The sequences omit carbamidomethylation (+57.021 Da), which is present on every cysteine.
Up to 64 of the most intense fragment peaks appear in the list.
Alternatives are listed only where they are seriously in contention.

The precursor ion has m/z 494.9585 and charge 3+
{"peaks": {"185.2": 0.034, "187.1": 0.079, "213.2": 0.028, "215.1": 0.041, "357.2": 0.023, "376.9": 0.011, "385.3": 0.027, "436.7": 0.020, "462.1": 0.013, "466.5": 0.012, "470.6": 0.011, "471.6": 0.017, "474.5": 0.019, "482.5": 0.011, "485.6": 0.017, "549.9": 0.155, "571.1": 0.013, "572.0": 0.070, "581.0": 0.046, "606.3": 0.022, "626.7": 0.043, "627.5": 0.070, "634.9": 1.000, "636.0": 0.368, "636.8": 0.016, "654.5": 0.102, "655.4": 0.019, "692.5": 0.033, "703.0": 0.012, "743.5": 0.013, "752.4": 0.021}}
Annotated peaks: 572.0: y9++ | 549.9: b9++ | 654.5: b11++
ID: KLVVWACLQLPR
ID confidence: 0.90
Chemical formula: C69H115N19O15S
Mass error: -0.3 ppm
Matched intensity: 14%
Bond coverage: 3 of 11
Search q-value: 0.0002
Taxon: Homo sapiens
Observed mass: 1481.854 Da

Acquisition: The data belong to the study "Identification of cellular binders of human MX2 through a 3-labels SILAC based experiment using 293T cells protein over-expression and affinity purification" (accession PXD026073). The sample derives from Homo sapiens. Sample details: strain: 293T; material: cell lysate; extract: streptavidin affinity purification. The digest was prepared with trypsin. Instrument = LTQ Orbitrap Velos. Expect fragment mass errors of up to 0.5 m/z.